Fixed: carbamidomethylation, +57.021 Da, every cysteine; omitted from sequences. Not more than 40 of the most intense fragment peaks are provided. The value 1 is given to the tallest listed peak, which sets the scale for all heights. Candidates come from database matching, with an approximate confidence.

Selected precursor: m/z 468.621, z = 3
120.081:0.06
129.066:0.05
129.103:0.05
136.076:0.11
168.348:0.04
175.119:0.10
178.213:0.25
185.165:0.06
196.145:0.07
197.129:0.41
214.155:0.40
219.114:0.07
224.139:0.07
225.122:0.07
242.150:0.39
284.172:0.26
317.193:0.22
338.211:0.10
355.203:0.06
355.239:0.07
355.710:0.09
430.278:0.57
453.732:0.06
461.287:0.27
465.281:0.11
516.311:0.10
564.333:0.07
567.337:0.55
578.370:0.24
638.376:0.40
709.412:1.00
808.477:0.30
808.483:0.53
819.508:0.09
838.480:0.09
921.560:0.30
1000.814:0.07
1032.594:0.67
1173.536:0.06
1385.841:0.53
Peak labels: 175.119 y1, 317.193 y3, 430.278 y4, 567.337 y5, 284.172 y5(2+), 638.376 y6, 709.412 y7, 808.477 y8, 921.560 y9, 461.287 y9(2+), 242.150 b2, 355.239 b3, 1032.594 y10-17, 224.139 b2-18, 225.122 b2-17, 338.211 b3-17, 465.281 b4-18, 578.370 b5-18, 819.508 b8-18, 214.155 a2
ID: QLLQLVAAHLAAR 0.99
PTMs: none; Chemical formula: C63H110N20O16; Calculated mass: 1402.8409 Da; Backbone bonds with an ion: 10 of 12; Source protein: Protein mahjong isoform X1 (LOC113492348, A0A7E5VBG2); Location: 827-839; Protein's organism: Trichoplusia ni

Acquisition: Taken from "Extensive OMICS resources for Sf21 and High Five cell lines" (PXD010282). Species in the dataset: Spodoptera frugiperda and Trichoplusia ni. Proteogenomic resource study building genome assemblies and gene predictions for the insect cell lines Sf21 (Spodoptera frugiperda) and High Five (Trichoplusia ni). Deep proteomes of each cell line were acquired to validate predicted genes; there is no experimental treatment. Sample details: strain: High Five; material: cells; extract: tryptic peptides, high pH reversed-phase prefractionated; method: MaxQuant Andromeda peak list, HCD FTMS. Proteins were digested with trypsin. Fragments with a clear isotope pattern were recalculated as singly charged ions.